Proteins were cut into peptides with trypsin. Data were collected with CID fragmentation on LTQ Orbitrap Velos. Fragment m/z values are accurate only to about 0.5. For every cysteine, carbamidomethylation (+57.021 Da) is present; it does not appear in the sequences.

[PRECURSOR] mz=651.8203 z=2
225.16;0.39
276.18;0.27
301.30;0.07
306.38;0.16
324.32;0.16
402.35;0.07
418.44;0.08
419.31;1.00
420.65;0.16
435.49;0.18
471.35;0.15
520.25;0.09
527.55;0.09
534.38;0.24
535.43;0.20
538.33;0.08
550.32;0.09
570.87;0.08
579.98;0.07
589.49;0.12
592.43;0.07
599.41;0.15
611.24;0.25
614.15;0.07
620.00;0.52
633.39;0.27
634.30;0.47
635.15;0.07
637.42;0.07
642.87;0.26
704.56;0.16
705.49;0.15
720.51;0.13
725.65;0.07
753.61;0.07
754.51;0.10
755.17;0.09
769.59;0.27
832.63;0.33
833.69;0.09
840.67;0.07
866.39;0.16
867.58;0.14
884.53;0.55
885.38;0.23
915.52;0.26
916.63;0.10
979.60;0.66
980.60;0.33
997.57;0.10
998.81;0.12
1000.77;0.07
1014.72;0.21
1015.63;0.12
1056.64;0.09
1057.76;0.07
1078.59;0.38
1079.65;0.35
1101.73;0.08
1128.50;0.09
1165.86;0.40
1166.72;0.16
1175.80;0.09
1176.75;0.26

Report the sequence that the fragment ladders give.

Precursor: m/z 651.8203; charge: 2+; neutral mass: 1301.626 Da.

The y series goes from the C-terminus, and its starting value is water plus a proton (19.018):
y ion 419.31: +400.29 = a gap that this step does not resolve
y ion 534.38: +115.07 = D
y ion 633.39: +99.01 = V
y ion 704.56: +71.17 = A
y ion 832.63: +128.07 = K/Q
y ion 979.60: +146.97 = a mass that would fit F, or M(+15.99)
y ion 1078.59: +98.99 = V
y ion 1165.86: +87.27 = S
Going from the last y ion to the whole peptide (MH+): 136.77 = H

b series, read from the N-terminus, starting from a proton (1.007):
b2 225.16: +224.15 = possibly H + S
b3 324.32: +99.16 = V
b4 471.35: +147.03 = a mass that would fit F, or M(+15.99)
b5 599.41: +128.06 = K/Q
b7 769.59: +170.18 = possibly A + V, or G + L/I
b8 884.53: +114.94 = D
b9 997.57: +113.04 = L/I
b10 1128.50: +130.93 = M
Step from the final b ion to the whole peptide (MH+ - H2O): 156.12 = R

Together the steps give HSV(147.03 Da)(K/Q)AVDLMR, with each open stretch written as its mass. Mass does not tell L from I, so L stands for either.

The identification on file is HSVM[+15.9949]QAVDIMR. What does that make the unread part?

- M[+15.9949]: calculated 147.035, observed 147.03
Calculated mass 1301.622 Da; observed 1301.626 Da.

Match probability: 99%
Ion assignments: 419.31: y3 | 979.60: y8 | 884.53: b8 | 1165.86: y10 | 225.16: b2 | 1078.59: y9 | 980.60: y8 isotope | 832.63: y7 | 769.59: b7 | 633.39: y5 | 642.87: prec-H2O 2+ | 534.38: y4 | 885.38: b8 isotope | 704.56: y6 | 306.38: y2 or b3-H2O | 1166.72: y10 isotope | 866.39: b8-H2O | 324.32: b3 | 599.41: b5 | 471.35: b4 | 997.57: b9 | 1128.50: b10 | 833.69: y7 isotope | 402.35: y3-NH3